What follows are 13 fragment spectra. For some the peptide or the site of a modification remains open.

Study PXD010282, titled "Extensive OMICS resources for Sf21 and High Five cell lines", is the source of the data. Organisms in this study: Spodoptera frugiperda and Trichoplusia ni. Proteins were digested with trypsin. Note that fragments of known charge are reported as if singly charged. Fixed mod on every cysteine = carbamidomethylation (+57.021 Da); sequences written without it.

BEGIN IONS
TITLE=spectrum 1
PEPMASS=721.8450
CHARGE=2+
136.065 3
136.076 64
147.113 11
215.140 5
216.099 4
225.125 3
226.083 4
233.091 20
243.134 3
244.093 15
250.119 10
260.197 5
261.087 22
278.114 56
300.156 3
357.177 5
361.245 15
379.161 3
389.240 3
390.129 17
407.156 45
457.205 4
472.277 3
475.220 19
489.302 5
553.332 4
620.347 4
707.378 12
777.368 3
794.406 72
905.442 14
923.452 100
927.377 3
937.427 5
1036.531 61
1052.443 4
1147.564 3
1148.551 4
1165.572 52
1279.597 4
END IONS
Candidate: YNELESSMQTLK
Probability correct: 0.99
Elemental formula: C61H99N15O23S
Precursor error: -0.3 ppm
Observed mass: 1441.675 Da
Assigned peaks: 147.113 y1 +K; 260.197 y2 +L; 361.245 y3 +T; 489.302 y4 +Q; 620.347 y5 +M; 707.378 y6 +S; 794.406 y7 +S; 923.452 y8 +E; 1036.531 y9 +L; 1165.572 y10 +E; 278.114 b2 +YN; 407.156 b3 +E; 472.277 y4-NH3; 777.368 y7-NH3; 905.442 y8-H2O; 1147.564 y10-H2O; 1148.551 y10-NH3; 261.087 b2-NH3; 390.129 b3-NH3; 250.119 a2; 379.161 a3; 215.140 internal-TL; 216.099 internal-NE-CO; 225.125 internal-EL-H2O; 226.083 internal-NE-H2O; 243.134 internal-EL; 244.093 internal-NE; 357.177 internal-NEL; 136.076 immonium Y

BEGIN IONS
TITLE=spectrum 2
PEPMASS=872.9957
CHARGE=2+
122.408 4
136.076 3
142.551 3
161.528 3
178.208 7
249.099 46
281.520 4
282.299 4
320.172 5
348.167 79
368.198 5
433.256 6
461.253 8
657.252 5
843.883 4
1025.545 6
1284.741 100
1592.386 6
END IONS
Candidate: [Gln->pyro-Glu]-QHVIPLEEVKLESLK
Probability correct: 0.60
Observed mass: 1743.977 Da
Assigned peaks: 1284.741 y11; 249.099 b2 +[Gln->pyro-Glu]-QH; 348.167 b3 +V; 461.253 b4 +I; 320.172 a3; 433.256 a4

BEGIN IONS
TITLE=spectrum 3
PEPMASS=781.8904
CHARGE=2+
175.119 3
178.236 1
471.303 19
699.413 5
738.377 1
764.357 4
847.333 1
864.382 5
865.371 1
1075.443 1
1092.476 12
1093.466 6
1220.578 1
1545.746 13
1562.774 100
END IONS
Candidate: RANEFMDLDKPAR
Probability correct: 0.90
Elemental formula: C66H107N21O21S
Precursor error: -0.6 ppm
Observed mass: 1561.766 Da
Assigned peaks: 175.119 y1 +R; 471.303 y4 +KPA; 699.413 y6 +LD; 1092.476 b9; 1220.578 b10 +K; 847.333 b7-NH3; 1075.443 b9-NH3; 1562.774 parent

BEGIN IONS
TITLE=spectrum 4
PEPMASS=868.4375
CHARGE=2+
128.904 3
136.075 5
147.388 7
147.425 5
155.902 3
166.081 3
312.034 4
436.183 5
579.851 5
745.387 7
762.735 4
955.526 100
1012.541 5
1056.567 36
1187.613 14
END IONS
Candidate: ISYNAMTPIGSPLESR
Probability correct: 0.90
Elemental formula: C75H122N20O25S
Precursor error: -0.4 ppm
Observed mass: 1734.860 Da
Assigned peaks: 745.387 y7; 955.526 y9 +PI; 1056.567 y10 +T; 1187.613 y11 +M; 436.183 internal-SYNA; 136.075 immonium Y

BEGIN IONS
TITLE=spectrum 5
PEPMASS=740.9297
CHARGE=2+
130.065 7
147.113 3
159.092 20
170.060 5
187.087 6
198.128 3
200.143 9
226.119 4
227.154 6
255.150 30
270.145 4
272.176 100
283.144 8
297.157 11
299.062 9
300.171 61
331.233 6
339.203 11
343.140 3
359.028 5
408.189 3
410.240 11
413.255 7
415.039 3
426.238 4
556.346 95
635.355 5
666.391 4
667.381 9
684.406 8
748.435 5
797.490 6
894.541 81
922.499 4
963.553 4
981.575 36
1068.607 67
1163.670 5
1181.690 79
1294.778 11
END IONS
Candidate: WLLSSPLQPQALK
Probability correct: 0.99
Elemental formula: C70H113N17O18
Precursor error: -0.1 ppm
Observed mass: 1479.845 Da
Assigned peaks: 147.113 y1 +K; 331.233 y3 +AL; 556.346 y5 +PQ; 684.406 y6 +Q; 797.490 y7 +L; 894.541 y8 +P; 981.575 y9 +S; 1068.607 y10 +S; 1181.690 y11 +L; 1294.778 y12 +L; 300.171 b2 +WL; 413.255 b3 +L; 667.381 y6-NH3; 1163.670 y11-H2O; 272.176 a2; 226.119 internal-QP; 297.157 internal-PQA; 339.203 internal-PLQ; 410.240 internal-PQAL; 426.238 internal-SPLQ; 635.355 internal-PLQPQA; 159.092 immonium W

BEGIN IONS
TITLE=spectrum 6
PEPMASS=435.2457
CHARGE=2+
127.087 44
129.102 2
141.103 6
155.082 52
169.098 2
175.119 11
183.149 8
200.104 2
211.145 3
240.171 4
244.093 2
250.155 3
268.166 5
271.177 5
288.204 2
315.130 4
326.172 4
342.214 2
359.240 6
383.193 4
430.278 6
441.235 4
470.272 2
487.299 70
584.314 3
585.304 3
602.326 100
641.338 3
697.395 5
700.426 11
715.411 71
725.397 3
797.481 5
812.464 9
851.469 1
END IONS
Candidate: GPLDGAALR
Probability correct: 0.99
Elemental formula: C37H64N12O12
Precursor error: +0.2 ppm
Observed mass: 868.477 Da
Assigned peaks: 175.119 y1 +R; 288.204 y2 +L; 359.240 y3 +A; 430.278 y4 +A; 487.299 y5 +G; 602.326 y6 +D; 715.411 y7 +L; 812.464 y8 +P; 155.082 b2 +GP; 268.166 b3 +L; 383.193 b4 +D; 271.177 y2-NH3; 342.214 y3-NH3; 470.272 y5-NH3; 584.314 y6-H2O; 585.304 y6-NH3; 697.395 y7-H2O; 250.155 b3-H2O; 127.087 a2; 240.171 a3; 183.149 internal-PL-CO; 200.104 internal-GAA; 211.145 internal-PL; 244.093 internal-DGA; 315.130 internal-DGAA; 326.172 internal-PLD

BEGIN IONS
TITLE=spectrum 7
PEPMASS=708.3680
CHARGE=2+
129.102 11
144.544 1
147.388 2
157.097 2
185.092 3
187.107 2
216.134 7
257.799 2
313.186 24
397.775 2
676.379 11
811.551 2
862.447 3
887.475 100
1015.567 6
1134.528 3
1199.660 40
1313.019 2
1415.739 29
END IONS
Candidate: TDPSKPNPGIFSR
Probability correct: 0.90
Elemental formula: C62H98N18O20
Precursor error: +0.7 ppm
Observed mass: 1414.721 Da
Assigned peaks: 676.379 y6; 887.475 y8 +PN; 1015.567 y9 +K; 1199.660 y11 +PS; 157.097 internal-PS-CO; 185.092 internal-PS; 216.134 internal-SK; 313.186 internal-PSK

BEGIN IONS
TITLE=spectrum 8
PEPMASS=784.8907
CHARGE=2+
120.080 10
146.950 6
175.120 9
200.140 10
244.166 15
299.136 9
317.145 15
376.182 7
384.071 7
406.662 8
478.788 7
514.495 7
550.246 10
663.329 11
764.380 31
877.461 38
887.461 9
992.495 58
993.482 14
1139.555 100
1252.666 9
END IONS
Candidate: TTNLFDLTLCSQR
Probability correct: 0.99
Elemental formula: C66H109N19O23S
Precursor error: +0.3 ppm
Observed mass: 1567.767 Da
Assigned peaks: 175.120 y1 +R; 550.246 y4 +CSQ; 663.329 y5 +L; 764.380 y6 +T; 877.461 y7 +L; 992.495 y8 +D; 1139.555 y9 +F; 1252.666 y10 +L; 317.145 b3 +TTN; 299.136 b3-H2O; 120.080 immonium F

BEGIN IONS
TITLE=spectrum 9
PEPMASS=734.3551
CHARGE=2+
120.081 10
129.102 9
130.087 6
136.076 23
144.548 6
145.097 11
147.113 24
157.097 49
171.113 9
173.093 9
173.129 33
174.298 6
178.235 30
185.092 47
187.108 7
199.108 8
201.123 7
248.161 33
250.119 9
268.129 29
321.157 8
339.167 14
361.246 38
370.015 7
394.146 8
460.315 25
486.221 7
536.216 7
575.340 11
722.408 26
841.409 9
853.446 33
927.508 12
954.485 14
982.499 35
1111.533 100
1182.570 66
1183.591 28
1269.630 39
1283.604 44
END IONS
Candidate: SPTAEEMFDVLTK
Probability correct: 0.99
Elemental formula: C64H102N14O23S
Precursor error: -0.4 ppm
Observed mass: 1466.696 Da
Assigned peaks: 147.113 y1 +K; 248.161 y2 +T; 361.246 y3 +L; 460.315 y4 +V; 575.340 y5 +D; 722.408 y6 +F; 853.446 y7 +M; 982.499 y8 +E; 1111.533 y9 +E; 1182.570 y10 +A; 1283.604 y11 +T; 185.092 b2 +SP; 486.221 b5 +TAE; 129.102 y1-H2O; 130.087 y1-NH3; 268.129 b3-H2O; 339.167 b4-H2O; 157.097 a2; 145.097 internal-TA-CO; 171.113 internal-PT-CO; 173.093 internal-TA; 199.108 internal-PT; 394.146 internal-MFD; 120.081 immonium F

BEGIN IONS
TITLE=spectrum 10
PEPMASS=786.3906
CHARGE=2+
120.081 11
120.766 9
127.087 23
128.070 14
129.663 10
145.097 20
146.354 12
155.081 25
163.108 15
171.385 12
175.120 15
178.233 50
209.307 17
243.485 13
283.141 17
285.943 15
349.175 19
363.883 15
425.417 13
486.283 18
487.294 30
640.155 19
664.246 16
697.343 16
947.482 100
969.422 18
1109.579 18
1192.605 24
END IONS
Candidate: GPAGPTGSPGLTM[Oxidation]VGEK
Probability correct: 0.90
Elemental formula: C66H110N18O24S
Precursor error: +0.3 ppm
Observed mass: 1570.767 Da
Assigned peaks: 947.482 y9; 1192.605 y12 +TGS; 155.081 b2 +GP; 283.141 b4 +AG; 127.087 a2

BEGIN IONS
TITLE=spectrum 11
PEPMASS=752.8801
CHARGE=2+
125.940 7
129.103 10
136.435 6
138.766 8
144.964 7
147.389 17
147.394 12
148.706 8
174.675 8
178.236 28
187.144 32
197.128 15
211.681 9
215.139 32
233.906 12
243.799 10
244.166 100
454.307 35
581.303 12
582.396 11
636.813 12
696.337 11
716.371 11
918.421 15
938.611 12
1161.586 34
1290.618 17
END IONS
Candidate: ITESDDDFKPIPK
Probability correct: 0.99
Elemental formula: C67H105N15O24
Precursor error: -0.0 ppm
Observed mass: 1503.746 Da
Assigned peaks: 244.166 y2 +PK; 454.307 y4 +PI; 582.396 y5 +K; 1161.586 y10; 581.303 y10²⁺; 1290.618 y11 +E; 696.337 y12²⁺ +T; 215.139 b2 +IT; 129.103 y1-H2O; 636.813 y11-H2O²⁺; 197.128 b2-H2O; 187.144 a2

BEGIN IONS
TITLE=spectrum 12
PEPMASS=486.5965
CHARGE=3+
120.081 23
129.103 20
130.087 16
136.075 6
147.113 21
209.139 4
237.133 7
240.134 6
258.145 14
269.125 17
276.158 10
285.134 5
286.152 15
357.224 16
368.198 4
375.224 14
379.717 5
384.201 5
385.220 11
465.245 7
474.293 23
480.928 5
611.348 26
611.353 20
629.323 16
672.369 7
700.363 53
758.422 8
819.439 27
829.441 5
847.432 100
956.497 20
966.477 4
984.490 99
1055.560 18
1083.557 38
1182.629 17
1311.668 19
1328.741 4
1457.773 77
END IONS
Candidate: ERLETAFHVVEK
Probability correct: 0.99
Elemental formula: C65H104N18O20
Precursor error: +0.2 ppm
Observed mass: 1456.768 Da
Assigned peaks: 147.113 y1 +K; 276.158 y2 +E; 375.224 y3 +V; 474.293 y4 +V; 611.353 y5 +H; 758.422 y6 +F; 379.717 y6²⁺; 1328.741 y11; 286.152 b2 +ER; 629.323 b5 +LET; 700.363 b6 +A; 847.432 b7 +F; 984.490 b8 +H; 1083.557 b9 +V; 1182.629 b10 +V; 1311.668 b11 +E; 129.103 y1-H2O; 130.087 y1-NH3; 258.145 y2-H2O; 269.125 b2-NH3; 966.477 b8-H2O; 672.369 a6; 819.439 a7; 956.497 a8; 1055.560 a9; 1457.773 parent; 209.139 internal-HV-CO; 237.133 internal-HV; 285.134 internal-FH; 384.201 internal-FHV; 465.245 internal-HVVE; 120.081 immonium F

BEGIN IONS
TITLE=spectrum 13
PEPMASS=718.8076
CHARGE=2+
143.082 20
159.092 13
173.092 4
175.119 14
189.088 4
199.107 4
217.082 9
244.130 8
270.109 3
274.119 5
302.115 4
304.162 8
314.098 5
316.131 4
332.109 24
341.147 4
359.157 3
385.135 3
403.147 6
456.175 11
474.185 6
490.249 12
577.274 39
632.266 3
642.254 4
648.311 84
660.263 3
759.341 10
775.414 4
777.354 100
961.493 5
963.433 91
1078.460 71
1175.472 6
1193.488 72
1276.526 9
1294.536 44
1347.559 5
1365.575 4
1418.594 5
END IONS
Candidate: AATDDWEASWER
Probability correct: 0.99
Elemental formula: C62H85N17O23
Precursor error: +0.2 ppm
Observed mass: 1435.601 Da
Assigned peaks: 175.119 y1 +R; 304.162 y2 +E; 577.274 y4 +SW; 648.311 y5 +A; 777.354 y6 +E; 963.433 y7 +W; 1078.460 y8 +D; 1193.488 y9 +D; 1294.536 y10 +T; 1365.575 y11 +A; 143.082 b2 +AA; 244.130 b3 +T; 359.157 b4 +D; 474.185 b5 +D; 660.263 b6 +W; 759.341 y6-H2O; 1175.472 y9-H2O; 1276.526 y10-H2O; 1347.559 y11-H2O; 341.147 b4-H2O; 456.175 b5-H2O; 642.254 b6-H2O; 632.266 a6; 173.092 internal-AT; 189.088 internal-TD-CO; 217.082 internal-TD; 274.119 internal-SW; 302.115 internal-DW; 314.098 internal-TDD-H2O; 316.131 internal-WE; 332.109 internal-TDD; 403.147 internal-ATDD; 159.092 immonium W